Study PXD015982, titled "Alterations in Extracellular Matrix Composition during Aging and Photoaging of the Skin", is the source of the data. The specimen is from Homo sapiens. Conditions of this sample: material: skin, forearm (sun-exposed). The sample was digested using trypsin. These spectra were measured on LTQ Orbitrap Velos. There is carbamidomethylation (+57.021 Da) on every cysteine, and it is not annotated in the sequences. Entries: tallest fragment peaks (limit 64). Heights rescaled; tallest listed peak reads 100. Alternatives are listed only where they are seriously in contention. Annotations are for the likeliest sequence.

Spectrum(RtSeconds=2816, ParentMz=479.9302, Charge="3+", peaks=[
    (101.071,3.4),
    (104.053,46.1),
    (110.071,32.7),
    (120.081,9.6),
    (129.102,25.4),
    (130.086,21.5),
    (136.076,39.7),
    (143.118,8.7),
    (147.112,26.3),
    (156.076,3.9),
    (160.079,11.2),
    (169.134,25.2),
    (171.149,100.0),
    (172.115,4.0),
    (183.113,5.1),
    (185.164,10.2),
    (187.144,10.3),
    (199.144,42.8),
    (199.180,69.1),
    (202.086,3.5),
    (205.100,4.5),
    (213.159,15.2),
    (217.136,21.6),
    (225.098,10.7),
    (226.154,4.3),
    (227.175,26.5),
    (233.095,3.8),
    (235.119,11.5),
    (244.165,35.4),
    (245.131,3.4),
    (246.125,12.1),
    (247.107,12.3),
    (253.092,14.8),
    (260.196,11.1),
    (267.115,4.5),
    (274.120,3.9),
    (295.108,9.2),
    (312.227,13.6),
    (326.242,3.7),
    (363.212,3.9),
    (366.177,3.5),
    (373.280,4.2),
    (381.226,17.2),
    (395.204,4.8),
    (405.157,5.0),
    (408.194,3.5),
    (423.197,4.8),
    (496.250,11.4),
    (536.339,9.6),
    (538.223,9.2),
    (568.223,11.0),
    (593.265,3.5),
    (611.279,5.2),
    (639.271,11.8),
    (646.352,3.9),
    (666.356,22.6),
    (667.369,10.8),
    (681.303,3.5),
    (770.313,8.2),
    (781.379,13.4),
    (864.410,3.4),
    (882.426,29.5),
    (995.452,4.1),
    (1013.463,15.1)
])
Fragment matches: 171.149 (a2+); 199.180 (int LL-CO); 104.053 (immonium M); 199.144 (b2+); 244.165 (y2+); 110.071 (immonium H); 882.426 (y8+); 227.175 (int LL); 147.112 (y1+); 129.102 (y1-H2O+); 666.356 (y6+); 217.136 (int LM-CO); 130.086 (y1-NH3+); 381.226 (y3+); 213.159 (int VL); 1013.463 (y9+); 253.092 (int DH); 312.227 (b3+); 781.379 (y7+); 235.119 (int HP); 496.250 (y4+); 225.098 (int DH-CO); 185.164 (int VL-CO); 423.197 (int GIDH); 205.100 (int MT-CO); 226.154 (y2-H2O+); 995.452 (y9-H2O+); 363.212 (y3-H2O+); 233.095 (int MT); 326.242 (int VLL); 366.177 (int IDH); 864.410 (y8-H2O+); 245.131 (int LM)
Best candidate: VVLLMTDGIDHPK
Reliability: 0.99
Other contenders: none close
Monoisotopic mass: 1436.7697 Da; Bond coverage: 10 of 12; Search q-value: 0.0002; Source protein: Collagen alpha-1(XXVIII) chain (COL28A1, Q2UY09); Taxon: Homo sapiens; Measured neutral mass: 1436.769 Da; Residues whose order the peaks leave open: G8-I9